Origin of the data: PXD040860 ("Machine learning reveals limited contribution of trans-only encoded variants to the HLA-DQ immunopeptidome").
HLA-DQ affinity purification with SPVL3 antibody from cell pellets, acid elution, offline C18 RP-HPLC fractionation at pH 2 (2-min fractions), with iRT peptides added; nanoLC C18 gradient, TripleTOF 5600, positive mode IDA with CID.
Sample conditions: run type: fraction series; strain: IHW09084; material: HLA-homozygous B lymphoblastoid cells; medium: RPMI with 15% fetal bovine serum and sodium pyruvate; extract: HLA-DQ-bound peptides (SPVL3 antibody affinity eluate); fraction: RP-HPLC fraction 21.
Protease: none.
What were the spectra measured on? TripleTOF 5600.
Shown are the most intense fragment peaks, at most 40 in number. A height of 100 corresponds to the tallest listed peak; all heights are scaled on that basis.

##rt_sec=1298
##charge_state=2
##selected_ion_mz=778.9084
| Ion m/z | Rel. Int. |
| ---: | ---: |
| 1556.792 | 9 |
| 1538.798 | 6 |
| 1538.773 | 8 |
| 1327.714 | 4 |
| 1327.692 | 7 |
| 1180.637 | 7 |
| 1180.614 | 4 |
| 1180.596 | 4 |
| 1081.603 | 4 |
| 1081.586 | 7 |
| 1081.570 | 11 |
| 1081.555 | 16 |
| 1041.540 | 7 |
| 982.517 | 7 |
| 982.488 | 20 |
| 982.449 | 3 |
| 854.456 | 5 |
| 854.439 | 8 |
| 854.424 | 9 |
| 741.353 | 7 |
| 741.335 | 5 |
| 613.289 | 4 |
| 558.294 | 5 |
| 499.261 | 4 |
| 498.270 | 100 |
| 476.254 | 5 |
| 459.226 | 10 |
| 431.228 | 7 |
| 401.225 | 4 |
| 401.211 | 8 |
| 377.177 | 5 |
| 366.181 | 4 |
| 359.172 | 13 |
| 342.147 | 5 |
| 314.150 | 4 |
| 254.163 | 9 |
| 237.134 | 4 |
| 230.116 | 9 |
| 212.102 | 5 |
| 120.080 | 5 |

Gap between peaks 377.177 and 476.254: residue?
Subtraction gives 99.077, which matches the residue mass of valine (V) (99.068).

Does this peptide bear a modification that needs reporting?
No, none.

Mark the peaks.
498.27 is y4, 982.49 is y8, 359.17 is b3-H2O, 1081.57 is y9, 459.23 is b4-NH3, 230.12 is b2, 254.16 is internal PR, 854.44 is y7, 401.21 is y3, 1180.64 is y10, 741.35 is y6, 1041.54 is b9-H2O, 1327.69 is y11, 212.10 is b2-H2O, 476.25 is b4, 558.29 is b5-NH3, 377.18 is b3, 120.08 is F immonium, 613.29 is y5

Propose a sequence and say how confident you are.
QTFVVQLQDPREP (confidence 99%)

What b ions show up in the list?
b2, b3 and b4.

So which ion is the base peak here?
The ion y4 gives the peak at m/z 498.270; it corresponds to the last 4 residues (PREP), charge 1+.

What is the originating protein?
Cytokine receptor common subunit gamma (IL2RG, P31785), residues 126 to 138.

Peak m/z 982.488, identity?
m/z 982.488 is identified as y8, representing the last 8 residues (QLQDPREP), charge 1+.